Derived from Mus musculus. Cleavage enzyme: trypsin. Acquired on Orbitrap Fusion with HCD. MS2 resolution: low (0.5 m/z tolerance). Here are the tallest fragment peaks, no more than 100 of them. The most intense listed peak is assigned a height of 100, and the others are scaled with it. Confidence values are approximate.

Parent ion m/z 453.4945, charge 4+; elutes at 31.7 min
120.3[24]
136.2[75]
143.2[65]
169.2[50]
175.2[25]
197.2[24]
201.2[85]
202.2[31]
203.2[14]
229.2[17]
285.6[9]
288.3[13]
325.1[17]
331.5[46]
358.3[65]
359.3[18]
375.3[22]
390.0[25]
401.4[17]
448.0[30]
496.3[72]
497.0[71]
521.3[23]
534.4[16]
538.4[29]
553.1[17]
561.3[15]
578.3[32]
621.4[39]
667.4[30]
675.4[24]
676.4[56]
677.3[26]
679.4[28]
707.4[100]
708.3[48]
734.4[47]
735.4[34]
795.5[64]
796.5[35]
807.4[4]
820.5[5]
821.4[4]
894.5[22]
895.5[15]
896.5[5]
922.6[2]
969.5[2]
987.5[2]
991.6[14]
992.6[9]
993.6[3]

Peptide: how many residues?
Number of residues: 15.

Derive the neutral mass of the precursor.
1809.949 Da, where the mass equals 4 times (m/z − 1.00728).

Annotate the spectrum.
707.4 is b6; 201.2 is y3 2+; 136.2 is imm. Y; 496.3 is y8 2+; 358.3 is b3; 795.5 is y6; 708.3 is b6 M+1; 331.5 is y8 3+; 796.5 is y6 M+1; 578.3 is b5; 448.0 is y7 2+; 667.4 is y5; 538.4 is y4; 679.4 is a6; 175.2 is y1; 521.3 is b4; 894.5 is y7; 359.3 is b3 M+1; 553.1 is y9 2+; 401.4 is y3; 561.3 is b5-NH3; 895.5 is y7 M+1; 991.6 is y8; 288.3 is y2; 992.6 is y8 M+1; 820.5 is b7

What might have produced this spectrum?
RSNYGELPVQEHLLR (0.99)